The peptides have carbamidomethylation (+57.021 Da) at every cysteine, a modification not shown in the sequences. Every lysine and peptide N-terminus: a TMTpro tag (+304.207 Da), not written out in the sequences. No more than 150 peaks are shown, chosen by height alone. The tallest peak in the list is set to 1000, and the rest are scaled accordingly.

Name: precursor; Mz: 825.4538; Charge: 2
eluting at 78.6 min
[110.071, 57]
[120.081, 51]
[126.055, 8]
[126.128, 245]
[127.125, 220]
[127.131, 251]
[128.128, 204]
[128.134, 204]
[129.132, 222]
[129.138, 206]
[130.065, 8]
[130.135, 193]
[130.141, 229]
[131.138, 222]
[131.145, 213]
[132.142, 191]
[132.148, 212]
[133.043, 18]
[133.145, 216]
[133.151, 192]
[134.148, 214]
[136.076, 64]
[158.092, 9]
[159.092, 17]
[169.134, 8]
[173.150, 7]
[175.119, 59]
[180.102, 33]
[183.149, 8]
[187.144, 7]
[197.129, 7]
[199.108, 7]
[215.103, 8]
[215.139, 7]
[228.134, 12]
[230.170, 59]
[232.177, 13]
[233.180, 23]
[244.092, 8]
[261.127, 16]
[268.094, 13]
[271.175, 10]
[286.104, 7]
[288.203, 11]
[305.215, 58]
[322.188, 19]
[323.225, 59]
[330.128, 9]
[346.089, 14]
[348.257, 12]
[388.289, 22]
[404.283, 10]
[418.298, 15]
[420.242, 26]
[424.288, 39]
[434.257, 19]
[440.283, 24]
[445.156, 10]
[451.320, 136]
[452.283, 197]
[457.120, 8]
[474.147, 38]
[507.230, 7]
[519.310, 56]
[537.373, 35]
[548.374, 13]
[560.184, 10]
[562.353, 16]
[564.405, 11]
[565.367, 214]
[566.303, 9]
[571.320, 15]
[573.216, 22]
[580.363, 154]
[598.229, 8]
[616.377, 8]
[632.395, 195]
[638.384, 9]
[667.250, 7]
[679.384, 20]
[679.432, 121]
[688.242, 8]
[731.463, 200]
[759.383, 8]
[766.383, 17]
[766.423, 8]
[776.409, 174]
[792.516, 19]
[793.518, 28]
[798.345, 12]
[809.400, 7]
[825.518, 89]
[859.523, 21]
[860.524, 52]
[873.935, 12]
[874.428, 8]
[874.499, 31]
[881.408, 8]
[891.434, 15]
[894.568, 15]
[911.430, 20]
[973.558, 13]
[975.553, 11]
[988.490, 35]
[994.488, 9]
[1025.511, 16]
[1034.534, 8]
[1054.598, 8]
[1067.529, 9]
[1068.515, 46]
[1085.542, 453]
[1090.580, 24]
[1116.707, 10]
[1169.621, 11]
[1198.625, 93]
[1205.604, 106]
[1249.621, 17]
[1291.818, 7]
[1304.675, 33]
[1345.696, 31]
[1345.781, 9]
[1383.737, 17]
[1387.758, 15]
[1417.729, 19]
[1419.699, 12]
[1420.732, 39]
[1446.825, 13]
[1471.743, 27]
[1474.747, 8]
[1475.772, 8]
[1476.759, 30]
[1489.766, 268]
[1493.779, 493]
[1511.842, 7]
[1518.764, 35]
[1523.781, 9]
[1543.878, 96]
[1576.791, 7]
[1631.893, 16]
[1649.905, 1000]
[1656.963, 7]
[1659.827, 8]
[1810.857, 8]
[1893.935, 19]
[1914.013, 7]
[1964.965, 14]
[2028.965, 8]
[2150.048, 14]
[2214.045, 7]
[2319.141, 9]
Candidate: FIPPDCQSLLR (confidence 99%)
Modifications: only the fixed ones
Theoretical neutral mass: 1648.8932 Da
Precursor mass error: -0.1 ppm
Explained intensity: 63%
Measured neutral mass: 1648.893 Da
Cleavage: one end was not made by the enzyme
Ion assignments:
| m/z | ion |
|---|---|
| 175.119 | y1 +R |
| 288.203 | y2 +L |
| 616.377 | y5 +QSL |
| 776.409 | y6 +C |
| 891.434 | y7 +D |
| 988.490 | y8 +P |
| 1085.542 | y9 +P |
| 1198.625 | y10 +I |
| 452.283 | b1 +F |
| 565.367 | b2 +I |
| 874.499 | b5 +PPD |
| 1034.534 | b6 +C |
| 1249.621 | b8 +QS |
| 158.092 | y1-NH3 |
| 271.175 | y2-NH3 |
| 759.383 | y6-NH3 |
| 1067.529 | y9-H2O |
| 1068.515 | y9-NH3 |
| 424.288 | a1 |
| 537.373 | a2 |
| 1649.905 | prec |
| 598.229 | internal PPDCQ |
| 120.081 | imm F |
| 133.043 | imm C(cam) |
| 305.215 | whole tag |
| 126.128 | tag reporter |
| 127.125 | tag reporter |
| 127.131 | tag reporter |
| 128.128 | tag reporter |
| 128.134 | tag reporter |
| 129.132 | tag reporter |
| 129.138 | tag reporter |
| 130.135 | tag reporter |
| 130.141 | tag reporter |
| 131.138 | tag reporter |
| 131.145 | tag reporter |
| 132.142 | tag reporter |
| 132.148 | tag reporter |
| 133.145 | tag reporter |
| 133.151 | tag reporter |
| 134.148 | tag reporter |

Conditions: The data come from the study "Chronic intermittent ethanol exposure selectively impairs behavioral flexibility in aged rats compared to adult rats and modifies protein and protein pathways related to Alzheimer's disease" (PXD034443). The sample originates from Rattus norvegicus. Conditions of this sample: material: hippocampus; time: young adult (8 weeks old at start); tmt mix: ethanol gavage and water gavage rats; fraction: 10. Digestion: trypsin. The instrument in this experiment was Q Exactive HF.